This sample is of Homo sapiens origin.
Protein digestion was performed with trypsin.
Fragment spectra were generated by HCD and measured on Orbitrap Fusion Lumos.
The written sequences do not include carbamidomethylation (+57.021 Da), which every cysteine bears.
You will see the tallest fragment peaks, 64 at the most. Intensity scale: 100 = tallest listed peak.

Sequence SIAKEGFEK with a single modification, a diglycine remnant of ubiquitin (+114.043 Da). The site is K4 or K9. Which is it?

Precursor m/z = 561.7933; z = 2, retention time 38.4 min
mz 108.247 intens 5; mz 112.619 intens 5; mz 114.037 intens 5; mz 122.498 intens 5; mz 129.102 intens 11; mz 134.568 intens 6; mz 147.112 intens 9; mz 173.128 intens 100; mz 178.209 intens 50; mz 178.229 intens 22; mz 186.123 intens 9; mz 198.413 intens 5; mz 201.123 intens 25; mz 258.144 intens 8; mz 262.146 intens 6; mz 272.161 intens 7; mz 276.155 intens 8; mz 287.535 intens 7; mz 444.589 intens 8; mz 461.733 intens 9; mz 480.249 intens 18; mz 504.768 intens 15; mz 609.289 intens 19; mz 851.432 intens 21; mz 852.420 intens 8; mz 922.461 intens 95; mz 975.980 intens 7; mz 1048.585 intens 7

K4 accounts for y1 at 147.112, y4 at 480.249 and y5 at 609.289, which K9 cannot do. Site: K4. Peptide: SIAK[GG]EGFEK.

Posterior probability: 99%
Fragment assignments:
y1-H2O: 129.10
y1: 147.11
a2: 173.13
b2: 201.12
y2-H2O: 258.14
b3: 272.16
y2: 276.16
y7++: 461.73
y4: 480.25
y5: 609.29
y6: 851.43
y7: 922.46